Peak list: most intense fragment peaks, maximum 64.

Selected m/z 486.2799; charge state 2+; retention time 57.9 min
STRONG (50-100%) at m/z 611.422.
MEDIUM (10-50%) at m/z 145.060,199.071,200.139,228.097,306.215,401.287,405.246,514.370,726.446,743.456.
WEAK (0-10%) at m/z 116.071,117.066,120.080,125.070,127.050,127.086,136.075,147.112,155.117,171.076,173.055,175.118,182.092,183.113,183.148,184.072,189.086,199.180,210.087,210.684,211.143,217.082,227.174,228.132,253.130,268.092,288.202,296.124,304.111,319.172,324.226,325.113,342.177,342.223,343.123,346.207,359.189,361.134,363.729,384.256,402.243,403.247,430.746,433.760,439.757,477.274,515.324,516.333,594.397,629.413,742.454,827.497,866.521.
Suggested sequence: GSTDPLLIR, 0.99
Mods: none
Calculated mass: 970.5447 Da
Backbone bonds with an ion: 7 of 8
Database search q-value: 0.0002
Protein match: FAD-binding PCMH-type domain-containing protein (MARPO_0013s0153, A0A2R6XIP6)
Taxon: Marchantia polymorpha
Precursor neutral mass: 970.545 Da
Stretches of unproven order: G1-S2
Ions assigned:
175.118  y_1+
288.202  y_2+
401.287  y_3+
514.370  y_4+
611.422  y_5+
306.215  y_5++
726.446  y_6+
363.729  y_6++
827.497  y_7+
145.060  b_2+
361.134  b_4+
384.256  y_3-NH3+
594.397  y_5-NH3+
405.246  y_7-H2O++
127.050  b_2-H2O+
228.097  b_3-H2O+
343.123  b_4-H2O+
117.066  a_2+
477.274  parent-H2O++
171.076  int. ST-H2O
183.148  int. PL-CO
189.086  int. ST
199.071  int. TD-H2O
199.180  int. LL-CO
211.143  int. PL
217.082  int. TD
227.174  int. LL
304.111  int. STD
324.226  int. PLL

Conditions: Sample from Marchantia polymorpha. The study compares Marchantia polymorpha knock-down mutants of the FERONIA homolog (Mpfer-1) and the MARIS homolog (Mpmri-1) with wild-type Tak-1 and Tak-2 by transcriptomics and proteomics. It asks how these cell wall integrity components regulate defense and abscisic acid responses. Sample conditions: run type: fraction series; material: thallus with rhizoids; pooled conditions: Tak-1, Tak-2, Mpfer-1, Mpmri-1; extract: strong cation exchange fractionation; fraction: SCX fraction 6. Cleavage enzyme: trypsin. MS instrument: Q Exactive Plus | fragmentation: HCD.